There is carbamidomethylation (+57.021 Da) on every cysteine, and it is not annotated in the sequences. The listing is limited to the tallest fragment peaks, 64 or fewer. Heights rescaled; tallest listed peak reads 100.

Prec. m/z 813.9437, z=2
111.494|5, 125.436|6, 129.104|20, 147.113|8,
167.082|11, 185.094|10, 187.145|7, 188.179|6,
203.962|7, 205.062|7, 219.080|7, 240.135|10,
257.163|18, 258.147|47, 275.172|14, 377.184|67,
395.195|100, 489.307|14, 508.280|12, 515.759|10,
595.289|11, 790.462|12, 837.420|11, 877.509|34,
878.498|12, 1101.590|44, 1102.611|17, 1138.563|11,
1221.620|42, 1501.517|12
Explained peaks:
147.113 y1
275.172 y2
489.307 y4
790.462 y7
877.509 y8
1101.590 y10
837.420 b8
1138.563 b11
129.104 y1-H2O
257.163 y2-H2O
258.147 y2-NH3
395.195 b4-H2O
508.280 b5-H2O
1221.620 b12-H2O
Candidate peptides:
1) (pyro)-QVTTISHSSTLTIQK (0.90)
Modifications: cyclisation to pyroglutamate on the N-terminus | Chemical formula: C70H119N19O25 | Monoisotopic mass: 1625.8625 Da | Mass error: +6.4 ppm | Backbone bonds with an ion: 6 of 14 | Protein's organism: Homo sapiens | Observed mass: 1625.873 Da | Residues the ladder does not order: Q1-I5, S6-H7, S9-L11, T12-I13

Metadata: Biological source: Homo sapiens. Peptides were produced with trypsin as the protease. Fragmentation type: HCD.